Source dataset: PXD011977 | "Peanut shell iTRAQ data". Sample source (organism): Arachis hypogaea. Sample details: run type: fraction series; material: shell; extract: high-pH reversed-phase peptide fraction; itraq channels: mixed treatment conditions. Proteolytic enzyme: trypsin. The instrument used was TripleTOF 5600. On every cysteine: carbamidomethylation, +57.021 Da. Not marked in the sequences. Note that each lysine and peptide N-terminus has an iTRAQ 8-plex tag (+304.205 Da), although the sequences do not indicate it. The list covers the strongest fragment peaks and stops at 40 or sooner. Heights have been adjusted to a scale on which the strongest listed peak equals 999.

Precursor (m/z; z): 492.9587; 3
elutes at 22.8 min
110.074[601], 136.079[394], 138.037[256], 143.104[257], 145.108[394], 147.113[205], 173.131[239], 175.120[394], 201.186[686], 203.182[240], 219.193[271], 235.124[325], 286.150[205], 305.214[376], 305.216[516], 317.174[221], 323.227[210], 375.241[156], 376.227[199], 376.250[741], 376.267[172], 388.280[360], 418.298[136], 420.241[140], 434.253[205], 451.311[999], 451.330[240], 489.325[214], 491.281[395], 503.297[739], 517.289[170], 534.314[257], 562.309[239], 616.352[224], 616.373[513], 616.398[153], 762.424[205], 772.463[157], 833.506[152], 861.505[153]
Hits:
#1 ALTN[+0.9840]GVLSIQR, 0.95
PTMs: deamidation on N4
Intensity explained: 30%
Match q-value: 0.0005
Measured neutral mass: 1475.854 Da
Order not shown by the fragments: T3-N4, S8-Q10
Matched peaks:
175.120,y(1) +R
503.297,y(4) +SIQ
616.373,y(5) +L
772.463,y(7) +GV
376.250,b(1) +A
489.325,b(2) +L
762.424,b(5) +TN[+0.9840]G
861.505,b(6) +V
286.150,y(2)-NH3
833.506,a(6)
305.214,whole tag